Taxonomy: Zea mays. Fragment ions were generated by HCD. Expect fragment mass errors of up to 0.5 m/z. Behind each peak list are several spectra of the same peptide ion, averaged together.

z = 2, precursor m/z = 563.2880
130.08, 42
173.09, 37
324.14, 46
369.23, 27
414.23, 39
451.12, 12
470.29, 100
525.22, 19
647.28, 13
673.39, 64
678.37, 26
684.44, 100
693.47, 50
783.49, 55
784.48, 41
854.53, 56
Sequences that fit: {"AAEAVVDWHK": "strong, 90%"}
PTMs: none; Monoisotopic mass: 1124.5615 Da; Matched intensity: 43%; Bonds covered: 4 of 9; Residues the ladder does not order: A1-E3, V6-D7, W8-K10
Explained peaks: 684.44 y5, 470.29 y3, 854.53 y7, 783.49 y6